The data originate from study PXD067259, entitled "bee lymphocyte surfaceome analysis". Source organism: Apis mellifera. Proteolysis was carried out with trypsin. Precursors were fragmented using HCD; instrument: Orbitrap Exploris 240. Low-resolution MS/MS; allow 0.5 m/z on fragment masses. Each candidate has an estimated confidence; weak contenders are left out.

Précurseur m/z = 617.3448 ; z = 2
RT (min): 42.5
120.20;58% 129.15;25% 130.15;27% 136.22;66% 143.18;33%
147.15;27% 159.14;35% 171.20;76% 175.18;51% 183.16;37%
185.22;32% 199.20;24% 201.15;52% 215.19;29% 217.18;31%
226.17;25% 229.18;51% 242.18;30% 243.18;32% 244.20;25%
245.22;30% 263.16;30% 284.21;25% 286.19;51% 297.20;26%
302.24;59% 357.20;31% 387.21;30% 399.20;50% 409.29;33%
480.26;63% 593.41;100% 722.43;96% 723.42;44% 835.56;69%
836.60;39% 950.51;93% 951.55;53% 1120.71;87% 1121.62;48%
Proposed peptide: IGLDLEIAAYR (near certain, 99%)
Modified residues: none
Formula: C56H92N14O17
Calculated mass: 1232.6765 Da
Precursor error: -1.2 ppm
Cleavages seen: 9 of 10
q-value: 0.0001
Taxon: Apis mellifera
Residues the ladder does not order: A9-Y10
Interpreted peaks:
immonium Y: 136.22
a2: 143.18
b2: 171.20
y1: 175.18
b3: 284.21
y5++: 297.20
b4: 399.20
y3: 409.29
y4: 480.26
y5: 593.41
y6: 722.43
y6 isotope: 723.42
y7: 835.56
y7 isotope: 836.60
y8: 950.51
y8 isotope: 951.55
y10: 1120.71
y10 isotope: 1121.62